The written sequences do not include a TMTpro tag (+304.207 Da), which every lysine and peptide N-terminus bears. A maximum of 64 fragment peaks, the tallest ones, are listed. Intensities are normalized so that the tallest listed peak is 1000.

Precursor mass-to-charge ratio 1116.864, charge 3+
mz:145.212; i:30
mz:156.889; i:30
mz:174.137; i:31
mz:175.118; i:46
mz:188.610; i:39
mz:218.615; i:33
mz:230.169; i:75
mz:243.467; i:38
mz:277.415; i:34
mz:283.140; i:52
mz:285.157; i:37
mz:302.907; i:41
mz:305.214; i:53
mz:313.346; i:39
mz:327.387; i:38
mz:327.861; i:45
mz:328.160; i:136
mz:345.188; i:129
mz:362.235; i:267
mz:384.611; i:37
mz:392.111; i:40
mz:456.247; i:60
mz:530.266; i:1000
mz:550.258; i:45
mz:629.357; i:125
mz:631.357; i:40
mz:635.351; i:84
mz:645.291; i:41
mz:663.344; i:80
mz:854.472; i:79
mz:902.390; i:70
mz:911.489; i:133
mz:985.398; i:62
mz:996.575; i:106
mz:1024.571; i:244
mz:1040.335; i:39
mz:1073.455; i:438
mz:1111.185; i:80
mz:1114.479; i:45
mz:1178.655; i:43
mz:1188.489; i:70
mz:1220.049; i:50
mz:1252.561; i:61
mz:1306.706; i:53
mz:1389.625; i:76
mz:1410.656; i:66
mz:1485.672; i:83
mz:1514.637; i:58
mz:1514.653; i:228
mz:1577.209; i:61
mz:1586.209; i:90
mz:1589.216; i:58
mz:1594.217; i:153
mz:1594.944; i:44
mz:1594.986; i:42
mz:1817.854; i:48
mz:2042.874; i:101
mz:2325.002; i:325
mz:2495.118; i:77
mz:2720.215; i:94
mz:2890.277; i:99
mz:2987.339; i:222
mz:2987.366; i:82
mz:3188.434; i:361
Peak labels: y5 530.27; y11 1073.46; y24 2325.00; b1 362.24; b8 1024.57; y15 1514.65; y31 2987.34; y3-NH3 328.16; b7 911.49; y3 345.19; b4 629.36; a8 996.58; y21 2042.87; y30 2890.28; y28 2720.22; y31-NH3(2+) 1485.67; b29-NH3 2987.37; prec-NH3(3+) 1111.19; b6 854.47; y26 2495.12; y9 902.39; y12 1188.49; cleaved tag 305.21; b11 1306.71; int GPQ 283.14; y1 175.12; int PP[+15.9949]GPQG 550.26; y23(2+) 1114.48; b10 1178.66; y6 645.29
Top candidate: GPP[+15.9949]GPQGLPGQP[+15.9949]GTAGEP[+15.9949]GRDGNP[+15.9949]GSDGQP[+15.9949]GR (confidence 70%)
Observed mass: 3347.570 Da

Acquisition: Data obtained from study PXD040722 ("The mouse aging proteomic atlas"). The sample was obtained from Mus musculus. The protease used was trypsin. MS instrument: Orbitrap Fusion Lumos.